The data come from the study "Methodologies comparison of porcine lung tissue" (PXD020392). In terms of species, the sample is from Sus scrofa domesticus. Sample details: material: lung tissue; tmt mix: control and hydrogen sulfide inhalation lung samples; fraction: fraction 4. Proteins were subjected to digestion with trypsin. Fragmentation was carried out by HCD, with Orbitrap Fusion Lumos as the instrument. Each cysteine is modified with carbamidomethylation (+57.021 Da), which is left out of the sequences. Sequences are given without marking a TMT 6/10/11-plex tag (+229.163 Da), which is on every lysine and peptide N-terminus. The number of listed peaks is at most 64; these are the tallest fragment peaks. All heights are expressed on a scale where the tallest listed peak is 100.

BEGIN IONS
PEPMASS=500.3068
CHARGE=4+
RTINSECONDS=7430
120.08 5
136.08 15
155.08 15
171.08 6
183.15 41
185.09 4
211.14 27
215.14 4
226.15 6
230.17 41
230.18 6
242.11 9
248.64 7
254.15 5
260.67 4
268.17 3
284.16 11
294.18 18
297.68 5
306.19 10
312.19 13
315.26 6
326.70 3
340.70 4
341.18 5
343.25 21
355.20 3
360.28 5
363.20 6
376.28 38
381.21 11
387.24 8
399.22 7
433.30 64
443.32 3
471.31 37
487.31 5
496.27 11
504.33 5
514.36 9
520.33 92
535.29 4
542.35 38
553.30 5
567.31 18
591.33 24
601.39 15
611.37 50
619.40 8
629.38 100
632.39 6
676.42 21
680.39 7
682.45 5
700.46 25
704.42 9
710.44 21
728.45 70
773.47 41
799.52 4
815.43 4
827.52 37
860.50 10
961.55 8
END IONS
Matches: {"LQASVVPLTSPGVSGK": "99%"}
Chemical formula: C84[13C]8H158N20[15N]2O26; Calculated monoisotopic mass: 1997.1927 Da; Neutral mass: 1997.198 Da; Residues the ladder does not order: P7-L8
Peak assignments:
- y1, 376.28
- y2, 433.30
- y3, 520.33
- y3^2, 260.67
- y4, 619.40
- y5, 676.42
- y6, 773.47
- y6^2, 387.24
- y7, 860.50
- y8, 961.55
- b1, 343.25
- b2, 471.31
- b3, 542.35
- b4, 629.38
- b5, 728.45
- b6, 827.52
- y4-18, 601.39
- b4-18, 611.37
- b5-18, 710.44
- a1, 315.26
- a2, 443.32
- a3, 514.36
- a5, 700.46
- a6, 799.52
- internal PG, 155.08
- internal PL-28, 183.15
- internal SP, 185.09
- internal PL, 211.14
- internal LT, 215.14
- internal SPG, 242.11
- internal PGV, 254.15
- internal PLT-18, 294.18
- internal PLT, 312.19
- internal SPGV, 341.18
- internal PLTS, 399.22
- internal PLTSPG, 553.30
- whole tag, 230.17